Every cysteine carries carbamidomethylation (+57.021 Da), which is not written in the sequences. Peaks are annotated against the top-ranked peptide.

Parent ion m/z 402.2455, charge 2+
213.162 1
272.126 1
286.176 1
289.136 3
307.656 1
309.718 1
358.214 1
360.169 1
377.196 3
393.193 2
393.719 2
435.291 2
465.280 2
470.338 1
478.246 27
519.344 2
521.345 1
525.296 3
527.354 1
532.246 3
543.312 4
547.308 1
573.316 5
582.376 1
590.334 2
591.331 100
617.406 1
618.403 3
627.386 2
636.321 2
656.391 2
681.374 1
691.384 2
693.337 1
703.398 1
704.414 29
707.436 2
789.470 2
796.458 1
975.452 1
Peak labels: {"y(3)": 377.196, "y(4)": 478.246, "y(5)": 591.331, "y(6)": 704.414, "b(2)": 213.162, "y(2)-NH3": 289.136, "y(3)-NH3": 360.169, "y(5)-H2O": 573.316, "int LTA": 286.176}
Peptide candidates:
  VILTAMR: 99%
Modified residues: none
Theoretical neutral mass: 802.4735 Da
Matched intensity: 76%
Cleavages seen: 4 of 6
Order not fixed by the main ion series: A5-R7

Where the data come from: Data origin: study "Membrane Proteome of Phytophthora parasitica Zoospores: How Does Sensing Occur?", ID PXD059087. Sampled organism(s): Phytophthora nicotianae. Flagella and cell bodies separated, membrane proteins enriched (Mem-PER kit), SDS-PAGE gel bands trypsin-digested, C18 desalted; nanoElute C18 Aurora column, timsTOF Pro, positive DDA-PASEF, PEAKS label-free quantification. Recorded for this sample: material: zoospore flagella membrane fraction; time: zoospore stage; medium: V8 liquid medium, then 2% water agar for 7 days, zoospores released in water; extract: membrane-enriched (Mem-PER), SDS-PAGE gel band in-gel tryptic digest. Enzyme used for proteolysis: trypsin. These spectra were measured on timsTOF Pro.